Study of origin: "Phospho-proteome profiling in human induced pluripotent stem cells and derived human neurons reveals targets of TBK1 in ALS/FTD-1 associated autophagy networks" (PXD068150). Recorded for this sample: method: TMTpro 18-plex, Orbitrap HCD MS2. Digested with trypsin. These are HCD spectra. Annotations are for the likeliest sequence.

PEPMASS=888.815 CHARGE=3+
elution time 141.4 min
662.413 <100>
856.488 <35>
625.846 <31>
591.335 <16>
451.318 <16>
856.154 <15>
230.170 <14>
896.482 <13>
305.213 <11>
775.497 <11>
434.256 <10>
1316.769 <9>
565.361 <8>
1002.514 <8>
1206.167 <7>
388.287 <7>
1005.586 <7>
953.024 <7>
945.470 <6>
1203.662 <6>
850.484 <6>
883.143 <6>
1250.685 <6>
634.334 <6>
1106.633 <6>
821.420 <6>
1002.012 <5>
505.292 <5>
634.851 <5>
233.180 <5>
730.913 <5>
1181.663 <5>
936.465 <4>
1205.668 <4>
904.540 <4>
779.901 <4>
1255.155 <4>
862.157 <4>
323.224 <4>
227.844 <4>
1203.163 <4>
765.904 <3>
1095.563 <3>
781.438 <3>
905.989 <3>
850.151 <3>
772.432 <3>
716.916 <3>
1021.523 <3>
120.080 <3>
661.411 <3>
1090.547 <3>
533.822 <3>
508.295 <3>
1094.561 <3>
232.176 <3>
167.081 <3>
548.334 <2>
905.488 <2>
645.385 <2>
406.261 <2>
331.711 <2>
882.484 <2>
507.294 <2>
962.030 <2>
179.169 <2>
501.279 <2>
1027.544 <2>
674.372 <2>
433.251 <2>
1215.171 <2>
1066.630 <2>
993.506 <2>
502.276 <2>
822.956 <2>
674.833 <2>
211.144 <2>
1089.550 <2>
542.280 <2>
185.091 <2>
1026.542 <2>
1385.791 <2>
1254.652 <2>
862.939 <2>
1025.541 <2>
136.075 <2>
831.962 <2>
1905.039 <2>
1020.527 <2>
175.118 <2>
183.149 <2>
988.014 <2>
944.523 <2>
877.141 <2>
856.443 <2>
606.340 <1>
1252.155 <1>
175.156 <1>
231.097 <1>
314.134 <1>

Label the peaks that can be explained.
451.32	y1
565.36	y2
662.41	y3
331.71	y3 2+
775.50	y4
904.54	y5
1005.59	y6
1106.63	y7
1316.77	y9
434.26	b1
505.29	b2
634.33	b3
1066.63	b4
533.82	b4 2+
1181.66	b5
591.34	b5 2+
674.83	b6 2+
779.90	b8 2+
945.47	b11 2+
1002.01	b12 2+
548.33	y2-NH3
645.39	y3-NH3
1385.79	y10-H3PO4
1250.69	b6-H3PO4
625.85	b6-H3PO4 2+
674.37	b7-H3PO4 2+
730.91	b8-H3PO4 2+
781.44	b9-H3PO4 2+
821.42	b9-H2O 2+
831.96	b10-H3PO4 2+
896.48	b11-H3PO4 2+
936.47	b11-H2O 2+
1905.04	b12-H3PO4
953.02	b12-H3PO4 2+
993.51	b12-NH3 2+
406.26	a1
606.34	a3
856.15	precursor-H3PO4 3+
883.14	precursor-NH3 3+
183.15	int PL-CO
211.14	int PL
231.10	int TE
542.28	int PLTTE
305.21	intact tag
856.49	precursor-H3PO4 3+ isotope
1002.51	b12 2+ isotope

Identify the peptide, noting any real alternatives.
#1 (tmtpro)-EAEK(tmtpro)DS(ph)PLTTEIPNK(tmtpro) (prob. 0.99)

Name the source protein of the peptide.
Uncharacterized protein C6orf132 (C6orf132, Q5T0Z8), residues 901 to 915.